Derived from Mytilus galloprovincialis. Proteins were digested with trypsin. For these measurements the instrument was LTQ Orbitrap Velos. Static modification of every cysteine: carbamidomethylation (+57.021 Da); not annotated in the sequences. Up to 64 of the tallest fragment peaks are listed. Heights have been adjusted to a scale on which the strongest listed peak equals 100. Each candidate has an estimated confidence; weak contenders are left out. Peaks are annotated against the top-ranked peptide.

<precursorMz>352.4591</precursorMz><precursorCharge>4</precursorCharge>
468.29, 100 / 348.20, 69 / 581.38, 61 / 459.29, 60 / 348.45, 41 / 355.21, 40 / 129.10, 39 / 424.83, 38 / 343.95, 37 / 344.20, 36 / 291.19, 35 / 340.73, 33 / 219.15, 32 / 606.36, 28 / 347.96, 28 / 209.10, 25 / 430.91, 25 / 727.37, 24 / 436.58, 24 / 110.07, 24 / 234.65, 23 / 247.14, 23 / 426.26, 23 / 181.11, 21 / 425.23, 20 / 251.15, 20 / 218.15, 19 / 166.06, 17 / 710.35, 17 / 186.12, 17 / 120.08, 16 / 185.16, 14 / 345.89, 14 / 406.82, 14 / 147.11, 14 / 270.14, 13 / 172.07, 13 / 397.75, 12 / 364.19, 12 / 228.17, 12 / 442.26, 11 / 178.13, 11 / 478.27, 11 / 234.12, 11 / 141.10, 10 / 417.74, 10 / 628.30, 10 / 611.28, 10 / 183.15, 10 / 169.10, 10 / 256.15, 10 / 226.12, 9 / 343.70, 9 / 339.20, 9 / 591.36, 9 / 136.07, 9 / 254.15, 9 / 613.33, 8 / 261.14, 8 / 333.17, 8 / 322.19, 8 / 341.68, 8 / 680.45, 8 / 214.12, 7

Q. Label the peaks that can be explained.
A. 110.07 is imm. H, 129.10 is y1-H2O+, 147.11 is y1+, 172.07 is internal NG, 181.11 is internal HA-CO, 186.12 is internal NV-CO, 209.10 is internal HA, 214.12 is internal NV, 218.15 is y2+, 228.17 is b2+, 234.65 is y4++, 251.15 is internal IH, 270.14 is b5-NH3++, 291.19 is y5++, 322.19 is internal IHA, 340.73 is y6++, 347.96 is precursor-H2O++++, 348.20 is precursor-NH3++++, 348.45 is precursor-NH3++++ M+1, 355.21 is y3+, 364.19 is b7++, 397.75 is y7++, 417.74 is y8-NH3++, 425.23 is b4-NH3+, 426.26 is y8++, 436.58 is y12+++, 442.26 is b4+, 468.29 is y4+, 581.38 is y5+, 613.33 is b6+, 680.45 is y6+, 710.35 is b7-NH3+, 727.37 is b7+

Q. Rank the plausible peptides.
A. VKVDNGNVIIHAK
Confidence in the match: high

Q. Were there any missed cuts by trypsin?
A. 1 found, after K2.

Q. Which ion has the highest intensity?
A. Peak at m/z 468.29, assigned y4+: the last 4 residues (IHAK), charge 1+.